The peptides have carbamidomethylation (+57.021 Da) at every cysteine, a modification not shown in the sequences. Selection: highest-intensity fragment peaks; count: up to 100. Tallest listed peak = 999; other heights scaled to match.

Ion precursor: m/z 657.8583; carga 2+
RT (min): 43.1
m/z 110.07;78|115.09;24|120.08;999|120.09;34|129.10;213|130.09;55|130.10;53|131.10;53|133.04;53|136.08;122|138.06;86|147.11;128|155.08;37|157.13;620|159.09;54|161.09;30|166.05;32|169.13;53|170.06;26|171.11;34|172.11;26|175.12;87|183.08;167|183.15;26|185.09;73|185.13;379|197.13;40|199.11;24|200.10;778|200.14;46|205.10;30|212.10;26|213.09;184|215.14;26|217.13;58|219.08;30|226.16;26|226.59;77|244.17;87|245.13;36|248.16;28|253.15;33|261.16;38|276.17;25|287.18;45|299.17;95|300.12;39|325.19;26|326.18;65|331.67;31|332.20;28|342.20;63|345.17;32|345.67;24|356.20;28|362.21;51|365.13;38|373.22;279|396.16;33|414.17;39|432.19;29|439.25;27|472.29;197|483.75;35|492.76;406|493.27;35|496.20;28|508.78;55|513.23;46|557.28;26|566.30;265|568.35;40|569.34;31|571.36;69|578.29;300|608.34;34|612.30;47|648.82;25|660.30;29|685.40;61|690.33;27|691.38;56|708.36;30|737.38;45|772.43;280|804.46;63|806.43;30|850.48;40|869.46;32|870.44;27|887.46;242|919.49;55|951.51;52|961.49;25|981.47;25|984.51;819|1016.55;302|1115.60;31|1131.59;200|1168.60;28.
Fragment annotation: 147.11 [y1 +K], 578.29 [y5], 691.38 [y6 +L], 804.46 [y7 +I], 919.49 [y8 +D], 1016.55 [y9 +P], 508.78 [y9^2], 1115.60 [y10 +V], 200.10 [b2 +AQ], 299.17 [b3 +V], 1168.60 [b11], 129.10 [y1-18], 130.09 [y1-17], 183.08 [b2-17], 172.11 [a2], 325.19 [int. QVP], 342.20 [int. DIL], 432.19 [int. PGNY], 439.25 [int. PDIL], 136.08 [imm. Y]
Candidates:
1. AQVPDILPGNYK 0.99
PTMs: none; Calculated monoisotopic mass: 1313.6980 Da; Precursor mass error: +3.1 ppm; Matched intensity: 26%; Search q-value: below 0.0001; Observed mass: 1313.702 Da
Likely interfering peptide: AIFPDSNVVPTR, 2+, precursor 658.35. Ions: 175.12 [y1], 185.13 [b2], 276.17 [y2], 373.22 [y3], 472.29 [y4], 571.36 [y5], 685.40 [y6], 772.43 [y7], 887.46 [y8], 984.51 [y9], 1131.59 [y10]

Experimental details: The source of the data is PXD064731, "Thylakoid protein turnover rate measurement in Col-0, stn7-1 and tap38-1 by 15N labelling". The sample was obtained from Arabidopsis thaliana. The study asks how state transitions affect thylakoid protein turnover in Arabidopsis. In vivo 15N labelling was used to measure turnover rates in wild type Col-0 and in stn7-1 and tap38-1 knockout mutants, which are locked in State I and State II respectively. Only two wild-type runs, at labelling time points T0 and T1, are present here. Sample conditions: strain: Col-0; genotype: wild type; treatment: 15N metabolic labelling. Digest: trypsin. Precursors were fragmented using HCD; instrument: Orbitrap Exploris 240.